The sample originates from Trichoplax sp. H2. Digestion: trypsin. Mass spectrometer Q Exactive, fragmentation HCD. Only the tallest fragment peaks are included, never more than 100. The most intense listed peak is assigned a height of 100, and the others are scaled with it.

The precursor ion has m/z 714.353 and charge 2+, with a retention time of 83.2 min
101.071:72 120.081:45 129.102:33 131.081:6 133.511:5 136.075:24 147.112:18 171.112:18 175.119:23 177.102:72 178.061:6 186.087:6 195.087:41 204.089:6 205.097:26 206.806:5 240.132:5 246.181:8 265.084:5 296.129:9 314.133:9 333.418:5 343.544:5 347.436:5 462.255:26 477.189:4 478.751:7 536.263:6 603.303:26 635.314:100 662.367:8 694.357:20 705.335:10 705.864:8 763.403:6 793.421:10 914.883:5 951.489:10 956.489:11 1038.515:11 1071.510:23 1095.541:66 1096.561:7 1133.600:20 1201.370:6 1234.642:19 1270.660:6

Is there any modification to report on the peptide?
No.

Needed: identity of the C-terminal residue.
It is lysine (K).

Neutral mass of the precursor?
1426.691 Da. Working: subtract the proton mass 1.00728 from the m/z, then multiply by 2.

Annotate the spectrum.
147.112 -> y1, 246.181 -> y2, 462.255 -> y4, 662.367 -> y6, 763.403 -> y7, 951.489 -> y9, 1038.515 -> y10, 1095.541 -> y11, 205.097 -> b2, 129.102 -> y1-H2O, 603.303 -> y12-H2O^2+, 177.102 -> a2, 705.335 -> parent-H2O^2+, 101.071 -> imm(Q), 120.081 -> imm(F)

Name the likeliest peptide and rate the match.
GFQGSSTTTVSEVK (confidence 0.99)

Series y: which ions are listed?
y1, y2, y4, y6, y7, y9, y10 and y11.

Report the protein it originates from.
Fatty acid desaturase domain-containing protein (TRIADDRAFT_51148, B3SCI4, Trichoplax adhaerens), residues 2 to 15.

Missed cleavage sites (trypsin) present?
Zero.